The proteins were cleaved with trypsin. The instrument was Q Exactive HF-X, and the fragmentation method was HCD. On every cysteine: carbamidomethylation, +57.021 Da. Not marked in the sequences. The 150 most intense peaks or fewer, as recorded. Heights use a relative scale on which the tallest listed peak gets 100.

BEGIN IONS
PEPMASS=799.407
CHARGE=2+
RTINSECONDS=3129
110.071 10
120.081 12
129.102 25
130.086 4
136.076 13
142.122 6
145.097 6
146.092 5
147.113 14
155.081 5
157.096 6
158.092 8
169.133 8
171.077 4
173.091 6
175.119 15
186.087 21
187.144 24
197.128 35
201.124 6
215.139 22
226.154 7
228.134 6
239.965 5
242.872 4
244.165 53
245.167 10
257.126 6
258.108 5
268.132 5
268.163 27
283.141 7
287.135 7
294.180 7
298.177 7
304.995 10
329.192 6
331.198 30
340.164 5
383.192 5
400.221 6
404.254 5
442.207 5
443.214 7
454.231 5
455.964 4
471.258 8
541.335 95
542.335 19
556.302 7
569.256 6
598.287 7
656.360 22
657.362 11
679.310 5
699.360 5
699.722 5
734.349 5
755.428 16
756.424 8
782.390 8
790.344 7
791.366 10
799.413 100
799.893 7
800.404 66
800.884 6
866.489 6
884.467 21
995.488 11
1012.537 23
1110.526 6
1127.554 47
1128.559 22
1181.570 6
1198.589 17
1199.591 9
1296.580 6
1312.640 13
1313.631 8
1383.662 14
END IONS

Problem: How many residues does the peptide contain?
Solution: Residues: 15.

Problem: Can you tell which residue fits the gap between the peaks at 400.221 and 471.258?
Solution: Taking the difference yields 71.037, in agreement with alanine (A), residue mass 71.037.

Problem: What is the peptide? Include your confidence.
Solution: LTANADQEVDPLSPK
Confidence: 0.99

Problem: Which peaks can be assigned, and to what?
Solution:
y1-18	129.10
y1-17	130.09
internal-TA-28	145.10
y1	147.11
internal-TA-18	155.08
internal-AN-28	158.09
internal-TA	173.09
internal-AN	186.09
a2	187.14
b2-18	197.13
internal-LS	201.12
b2	215.14
y2-18	226.15
y2	244.17
y2 M+1	245.17
internal-ANA	257.13
internal-QE	258.11
b3-18	268.16
internal-TAN	287.14
internal-PLS	298.18
y3	331.20
b4-17	383.19
b4	400.22
b5-17	454.23
b5	471.26
y5	541.34
y5 M+1	542.34
b6-17	569.26
y6	656.36
y6 M+1	657.36
y14-17^2+	734.35
y7	755.43
y7 M+1	756.42
y8	884.47
y9-17	995.49
y9	1012.54
y10-17	1110.53
y10	1127.55
y10 M+1	1128.56
y11-17	1181.57
y11	1198.59
y11 M+1	1199.59
y12	1312.64
y13	1383.66

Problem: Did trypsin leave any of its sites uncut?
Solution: Zero missed sites.